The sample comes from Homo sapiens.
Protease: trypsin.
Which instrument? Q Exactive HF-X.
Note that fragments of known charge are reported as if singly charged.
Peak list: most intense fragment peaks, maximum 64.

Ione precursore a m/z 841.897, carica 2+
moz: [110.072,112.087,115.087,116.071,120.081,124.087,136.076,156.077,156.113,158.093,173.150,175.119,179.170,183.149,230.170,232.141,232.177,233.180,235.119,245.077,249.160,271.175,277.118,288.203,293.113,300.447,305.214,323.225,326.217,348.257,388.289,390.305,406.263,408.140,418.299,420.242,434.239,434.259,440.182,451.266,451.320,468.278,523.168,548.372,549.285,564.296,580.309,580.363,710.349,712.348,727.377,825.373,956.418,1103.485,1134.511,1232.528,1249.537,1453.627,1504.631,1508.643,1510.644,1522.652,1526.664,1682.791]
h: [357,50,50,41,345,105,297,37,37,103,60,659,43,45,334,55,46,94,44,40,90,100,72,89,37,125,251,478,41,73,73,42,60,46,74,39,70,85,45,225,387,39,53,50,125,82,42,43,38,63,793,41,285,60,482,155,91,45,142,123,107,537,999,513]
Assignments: 175.119 = y1 | 288.203 = y2 | 451.266 = y3 | 580.309 = y4 | 727.377 = y5 | 1134.511 = y8 | 1249.537 = y9 | 434.259 = b1 | 549.285 = b2 | 712.348 = b3 | 956.418 = b5 | 1103.485 = b6 | 1232.528 = b7 | 158.093 = y1-NH3 | 271.175 = y2-NH3 | 434.239 = y3-NH3 | 710.349 = y5-NH3 | 825.373 = y6-NH3 | 406.263 = a1 | 1682.791 = precursor | 245.077 = internal ED | 277.118 = internal FE | 293.113 = internal YE | 408.140 = internal DYE | 440.182 = internal FEY | 523.168 = internal DYED | 112.087 = immonium R-NH3 | 120.081 = immonium F | 136.076 = immonium Y | 305.214 = intact tag
Possible sequences:
- [TMTpro]-EDYEDFEYIR 99%
Modified residues: a TMTpro tag on the N-terminus; Theoretical neutral mass: 1681.7796 Da; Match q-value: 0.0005; Protein: Adipocyte enhancer-binding protein 1 (AEBP1, Q8IUX7); Position in protein: 242-251; Organism: Homo sapiens